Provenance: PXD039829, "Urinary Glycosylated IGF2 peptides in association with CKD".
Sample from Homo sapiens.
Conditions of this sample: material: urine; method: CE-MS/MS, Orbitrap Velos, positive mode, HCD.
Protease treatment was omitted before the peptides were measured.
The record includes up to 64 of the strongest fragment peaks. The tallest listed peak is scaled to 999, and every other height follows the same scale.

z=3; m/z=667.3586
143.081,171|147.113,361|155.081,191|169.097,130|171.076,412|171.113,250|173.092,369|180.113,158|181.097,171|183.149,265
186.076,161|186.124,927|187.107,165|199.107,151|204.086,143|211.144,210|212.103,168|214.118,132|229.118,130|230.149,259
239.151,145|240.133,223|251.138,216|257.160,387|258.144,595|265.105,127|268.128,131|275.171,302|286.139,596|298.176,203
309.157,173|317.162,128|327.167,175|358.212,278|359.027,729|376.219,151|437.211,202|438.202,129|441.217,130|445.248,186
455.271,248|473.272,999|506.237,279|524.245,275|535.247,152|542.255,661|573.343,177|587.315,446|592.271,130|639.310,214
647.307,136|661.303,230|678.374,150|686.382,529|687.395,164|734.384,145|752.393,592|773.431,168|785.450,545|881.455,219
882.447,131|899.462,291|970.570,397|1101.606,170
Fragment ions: 147.113 [y1+], 275.171 [y2+], 376.219 [y3+], 473.272 [y4+], 587.315 [y5+], 686.382 [y6+], 785.450 [y7+], 970.570 [y9+], 1101.606 [y10+], 773.431 [y14++], 542.255 [b5+], 639.310 [b6+], 752.393 [b7+], 899.462 [b8+], 257.160 [y2-H2O+], 258.144 [y2-NH3+], 358.212 [y3-H2O+], 437.211 [b4-H2O+], 438.202 [b4-NH3+], 524.245 [b5-H2O+], 734.384 [b7-H2O+], 881.455 [b8-H2O+], 171.113 [internal PT-CO], 181.097 [internal PT-H2O], 183.149 [internal PL-CO], 186.124 [internal GK], 199.107 [internal PT], 211.144 [internal PL], 212.103 [internal NP], 214.118 [internal VN], 230.149 [internal TK], 298.176 [internal SPL], 309.157 [internal PTQ-H2O], 317.162 [internal MGK], 327.167 [internal PTQ], 445.248 [internal SPLF]
Peptide matches: {"[Gln->pyro-Glu]-QNTKSPLFMGKVVNPTQK": "99%"}
Modifications: cyclisation to pyroglutamate on the N-terminus | Molecular formula: C89H146N24O26S | Calculated mass: 1999.0561 Da | Explained intensity: 65% | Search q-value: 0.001 | Protein: Alpha-1-antitrypsin (SERPINA1, P01009) | Neutral mass: 1999.054 Da